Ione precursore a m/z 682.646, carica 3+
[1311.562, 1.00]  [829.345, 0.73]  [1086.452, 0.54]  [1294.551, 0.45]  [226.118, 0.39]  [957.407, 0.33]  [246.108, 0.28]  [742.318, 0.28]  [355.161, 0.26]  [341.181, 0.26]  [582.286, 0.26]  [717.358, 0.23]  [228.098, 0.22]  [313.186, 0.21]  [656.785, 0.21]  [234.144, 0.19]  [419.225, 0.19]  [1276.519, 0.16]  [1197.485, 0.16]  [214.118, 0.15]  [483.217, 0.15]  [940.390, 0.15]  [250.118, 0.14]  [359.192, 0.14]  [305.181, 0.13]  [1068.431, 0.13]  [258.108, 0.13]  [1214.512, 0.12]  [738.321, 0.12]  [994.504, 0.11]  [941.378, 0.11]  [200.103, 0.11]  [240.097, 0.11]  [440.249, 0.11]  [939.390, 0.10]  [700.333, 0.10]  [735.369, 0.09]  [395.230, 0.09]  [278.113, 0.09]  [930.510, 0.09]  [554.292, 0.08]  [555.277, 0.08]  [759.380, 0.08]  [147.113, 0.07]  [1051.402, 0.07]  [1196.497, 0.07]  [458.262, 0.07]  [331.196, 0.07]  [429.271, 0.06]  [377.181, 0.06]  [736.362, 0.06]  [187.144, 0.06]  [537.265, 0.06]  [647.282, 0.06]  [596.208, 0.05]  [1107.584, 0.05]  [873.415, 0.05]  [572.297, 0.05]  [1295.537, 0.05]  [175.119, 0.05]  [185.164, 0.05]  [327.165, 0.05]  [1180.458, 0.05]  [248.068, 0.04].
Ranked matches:
1. SGTIVNYPQEQSC[Carbamidomethyl]YNASK (confidence 99%)
Share of listed intensity explained: 75%; Bond coverage: 15 of 17; Taxon: Sordaria macrospora; Precursor neutral mass: 2044.916 Da; Peptide ends: one end was not made by the enzyme; Order not shown by the fragments: S1-T3
Annotated peaks:
y11 1311.562
y7 829.345
y9 1086.452
int(PQ) 226.118
y8 957.407
b3 246.108
y6 742.318
int(PQE) 355.161
b4-H2O 341.181
y5 582.286
b7-H2O 717.358
b3-H2O 228.098
y2 234.144
y4 419.225
y10-NH3 1197.485
int(VN) 214.118
int(PQEQ) 483.217
y8-NH3 940.390
int(NY-CO) 250.118
b4 359.192
y3 305.181
y9-H2O 1068.431
int(QE) 258.108
y10 1214.512
int(QE-H2O) 240.097
b5-H2O 440.249
y8-H2O 939.390
b7 735.369
int(NY) 278.113
b6-H2O 554.292
b6-NH3 555.277
y1 147.113
y10-H2O 1196.497
b5 458.262
a4 331.196
int(VNY) 377.181
y11-H2O++ 647.282
b6 572.297
int(SC[Carbamidomethyl]) 248.068

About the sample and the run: Material from Sordaria macrospora was analysed. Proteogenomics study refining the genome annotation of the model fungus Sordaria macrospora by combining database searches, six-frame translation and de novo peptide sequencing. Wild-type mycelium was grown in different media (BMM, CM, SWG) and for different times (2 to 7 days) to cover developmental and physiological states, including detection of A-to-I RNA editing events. Sample details: strain: R19027 (wild type); genotype: wild type; genome: PRJNA391581; material: mycelium; time: 7 days; medium: BMM liquid medium; method: trypsin digestion, pH 8. Digestion protease: trypsin.